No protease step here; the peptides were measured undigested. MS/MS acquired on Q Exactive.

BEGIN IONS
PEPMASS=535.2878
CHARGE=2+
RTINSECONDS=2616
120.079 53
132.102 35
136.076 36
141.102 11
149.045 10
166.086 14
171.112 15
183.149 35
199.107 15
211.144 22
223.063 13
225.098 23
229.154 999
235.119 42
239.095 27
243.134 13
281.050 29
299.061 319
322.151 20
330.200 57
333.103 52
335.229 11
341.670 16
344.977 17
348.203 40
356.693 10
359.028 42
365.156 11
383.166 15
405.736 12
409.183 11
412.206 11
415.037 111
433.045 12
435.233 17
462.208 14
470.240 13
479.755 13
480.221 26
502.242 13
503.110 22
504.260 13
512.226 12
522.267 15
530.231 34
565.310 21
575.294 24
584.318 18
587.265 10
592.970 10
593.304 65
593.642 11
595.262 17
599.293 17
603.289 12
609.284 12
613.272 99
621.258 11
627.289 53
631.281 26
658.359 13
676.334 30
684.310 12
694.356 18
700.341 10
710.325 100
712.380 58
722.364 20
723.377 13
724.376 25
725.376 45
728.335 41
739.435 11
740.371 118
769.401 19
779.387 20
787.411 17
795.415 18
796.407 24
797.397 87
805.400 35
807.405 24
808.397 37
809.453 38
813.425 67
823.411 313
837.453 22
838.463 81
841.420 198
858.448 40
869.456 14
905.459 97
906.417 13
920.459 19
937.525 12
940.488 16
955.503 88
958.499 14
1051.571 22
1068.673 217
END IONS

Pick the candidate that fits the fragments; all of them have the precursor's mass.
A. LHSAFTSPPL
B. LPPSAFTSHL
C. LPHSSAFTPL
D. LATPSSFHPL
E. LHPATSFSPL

Choose C, LPHSSAFTPL. Matched b and y ions stand at 3 for A, 2 for B, 11 for C, 3 for D and 5 for E.

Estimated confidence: 99%
Interpreted peaks:
y2 229.15
b8-H2O 823.41
b8 841.42
b7 740.37
a8 813.43
b6 593.30
a7 712.38
y3 330.20
F immonium 120.08
int(PHSSAF) 627.29
int(PH) 235.12
b3 348.20
a2 183.15
y1 132.10
int(PHSSA) 480.22
b6-H2O 575.29
int(HS) 225.10
b2 211.14
a6 565.31
int(PHS) 322.15
y7 722.36
b9-H2O 920.46
b4 435.23
int(HSSA) 383.17
int(TP-CO) 171.11
int(TP) 199.11
b5 522.27
b5-H2O 504.26
b8-H2O++ 412.21
int(PHSS) 409.18